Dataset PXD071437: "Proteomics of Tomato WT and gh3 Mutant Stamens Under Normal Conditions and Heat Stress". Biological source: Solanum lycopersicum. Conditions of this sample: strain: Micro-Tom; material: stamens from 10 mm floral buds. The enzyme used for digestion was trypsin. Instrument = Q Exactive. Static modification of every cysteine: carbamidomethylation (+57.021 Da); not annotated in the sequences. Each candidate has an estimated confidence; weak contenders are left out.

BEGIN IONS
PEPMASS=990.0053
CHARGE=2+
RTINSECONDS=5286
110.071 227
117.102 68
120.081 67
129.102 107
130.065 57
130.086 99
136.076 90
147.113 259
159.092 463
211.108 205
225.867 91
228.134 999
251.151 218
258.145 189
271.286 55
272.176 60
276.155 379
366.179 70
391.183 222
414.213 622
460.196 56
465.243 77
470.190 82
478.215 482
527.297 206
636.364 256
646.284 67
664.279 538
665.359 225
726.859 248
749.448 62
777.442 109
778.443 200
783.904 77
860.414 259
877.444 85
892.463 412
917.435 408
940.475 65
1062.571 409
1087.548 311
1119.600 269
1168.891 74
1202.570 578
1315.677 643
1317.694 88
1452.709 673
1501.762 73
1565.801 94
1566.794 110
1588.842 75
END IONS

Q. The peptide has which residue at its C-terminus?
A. Lysine, symbol K.

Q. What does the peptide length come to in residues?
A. Number of residues: 17.

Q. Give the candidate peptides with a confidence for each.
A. VQWLHLDVAGPVWSDEK
Match confidence: almost certain, 99%

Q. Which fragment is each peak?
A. 147.113 [y1], 276.155 [y2], 391.183 [y3], 478.215 [y4], 860.414 [y7], 917.435 [y8], 1087.548 [y10], 1202.570 [y11], 1452.709 [y13], 726.859 [y13++], 1565.801 [y14], 940.475 [y16++], 228.134 [b2], 414.213 [b3], 527.297 [b4], 777.442 [b6], 892.463 [b7], 1062.571 [b9], 1119.600 [b10], 1588.842 [b14], 129.102 [y1-H2O], 130.086 [y1-NH3], 258.145 [y2-H2O], 460.196 [y4-H2O], 646.284 [y5-H2O], 211.108 [b2-NH3], 749.448 [a6], 251.151 [int LH], 366.179 [int HLD], 465.243 [int HLDV], 110.071 [H immonium], 159.092 [W immonium], 1566.794 [y14 13C]

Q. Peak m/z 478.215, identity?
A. For m/z 478.215, the assignment is y4: the last 4 residues (SDEK), charge 1+.

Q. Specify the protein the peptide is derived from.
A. Leucine aminopeptidase A1, chloroplastic (LAPA1, Q10712), residues 537 to 553 (shared; other genes: 3).

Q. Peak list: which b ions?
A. b2, b3, b4, b6, b7, b9, b10 and b14.

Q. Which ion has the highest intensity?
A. m/z 228.134 is b2: the first 2 residues (VQ), charge 1+.